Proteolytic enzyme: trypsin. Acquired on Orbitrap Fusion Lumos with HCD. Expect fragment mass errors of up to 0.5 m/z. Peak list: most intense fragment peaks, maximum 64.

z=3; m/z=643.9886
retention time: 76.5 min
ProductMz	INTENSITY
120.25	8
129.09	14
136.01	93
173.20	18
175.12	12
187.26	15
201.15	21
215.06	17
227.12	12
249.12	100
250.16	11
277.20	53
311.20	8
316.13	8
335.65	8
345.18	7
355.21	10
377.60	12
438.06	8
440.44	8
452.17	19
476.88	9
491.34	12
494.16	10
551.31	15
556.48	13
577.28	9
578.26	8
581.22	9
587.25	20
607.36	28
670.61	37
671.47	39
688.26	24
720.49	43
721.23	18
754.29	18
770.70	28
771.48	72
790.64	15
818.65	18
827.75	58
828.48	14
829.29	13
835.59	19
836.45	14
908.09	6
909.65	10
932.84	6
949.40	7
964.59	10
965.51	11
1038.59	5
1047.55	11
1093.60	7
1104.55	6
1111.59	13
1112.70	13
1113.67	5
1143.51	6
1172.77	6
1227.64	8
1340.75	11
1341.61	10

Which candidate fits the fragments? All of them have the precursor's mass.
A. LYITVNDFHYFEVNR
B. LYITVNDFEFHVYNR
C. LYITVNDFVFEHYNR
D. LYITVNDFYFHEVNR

(B)

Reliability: high, 99%
Fragment ions: 175.12 [y1]; 452.17 [y3]; 551.31 [y4]; 688.26 [y5]; 835.59 [y6]; 964.59 [y7]; 1111.59 [y8]; 556.48 [y8++]; 1340.75 [y10]; 670.61 [y10++]; 720.49 [y11++]; 770.70 [y12++]; 827.75 [y13++]; 277.20 [b2]; 491.34 [b4]; 1093.60 [y8-H2O]; 949.40 [b8-NH3]; 249.12 [a2]; 120.25 [immonium F]; 136.01 [immonium Y]; 1341.61 [y10 isotope]